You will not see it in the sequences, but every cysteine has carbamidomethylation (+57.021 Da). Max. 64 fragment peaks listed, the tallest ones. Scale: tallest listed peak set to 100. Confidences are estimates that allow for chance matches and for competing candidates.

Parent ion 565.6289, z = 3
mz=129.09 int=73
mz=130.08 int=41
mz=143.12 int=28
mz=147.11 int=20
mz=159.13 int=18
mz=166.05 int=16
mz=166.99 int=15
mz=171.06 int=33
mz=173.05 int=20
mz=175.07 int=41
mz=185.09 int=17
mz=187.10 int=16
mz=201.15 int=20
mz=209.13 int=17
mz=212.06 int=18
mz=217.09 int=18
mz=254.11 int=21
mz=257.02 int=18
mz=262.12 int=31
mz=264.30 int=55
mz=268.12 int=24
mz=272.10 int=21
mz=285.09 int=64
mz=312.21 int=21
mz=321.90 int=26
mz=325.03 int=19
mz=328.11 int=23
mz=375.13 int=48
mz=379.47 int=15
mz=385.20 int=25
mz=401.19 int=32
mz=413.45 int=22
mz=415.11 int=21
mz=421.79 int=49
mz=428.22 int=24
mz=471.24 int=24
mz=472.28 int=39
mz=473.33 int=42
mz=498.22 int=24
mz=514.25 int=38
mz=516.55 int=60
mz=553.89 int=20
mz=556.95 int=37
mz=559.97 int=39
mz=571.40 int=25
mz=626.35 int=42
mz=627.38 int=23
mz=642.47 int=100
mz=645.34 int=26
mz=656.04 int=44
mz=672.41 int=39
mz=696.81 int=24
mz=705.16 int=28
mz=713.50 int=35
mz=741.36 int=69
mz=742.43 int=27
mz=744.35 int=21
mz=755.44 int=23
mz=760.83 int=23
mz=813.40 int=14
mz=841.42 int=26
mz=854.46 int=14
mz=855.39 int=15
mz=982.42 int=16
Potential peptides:
1. RDELQAQIDKWHR (prob. 99%)
Mods: none
Chemical formula: C73H115N25O22
Monoisotopic mass: 1693.8649 Da
Precursor mass error: +0.0 ppm
Intensity explained: 39%
Bonds covered: 11 of 12
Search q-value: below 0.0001
Observed mass: 1693.865 Da
Peak assignments: y1 = 175.07, y2 = 312.21, y3 = 498.22, y4 = 626.35, y5 = 741.36, y6 = 854.46, y6++ = 428.22, y7 = 982.42, b2 = 272.10, b3 = 401.19, b3++ = 201.15, b4 = 514.25, b5 = 642.47, b5++ = 321.90, b6 = 713.50, b7 = 841.42, b2-H2O = 254.11, a1 = 129.09, b12++ or y12-H2O++ = 760.83, p-H2O+++ = 559.97, imm. W = 159.13, y5 13C = 742.43

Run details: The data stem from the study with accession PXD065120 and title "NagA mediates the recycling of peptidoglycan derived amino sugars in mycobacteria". Origin (species): Mycolicibacterium smegmatis. Sample details: material: whole cells; medium: Middlebrook 7H9; time: mid-exponential phase (OD600 0.8); genotype: nagA deletion mutant. The proteins were cleaved with trypsin. MS/MS acquired on Orbitrap Fusion. Low-resolution MS/MS; allow 0.5 m/z on fragment masses.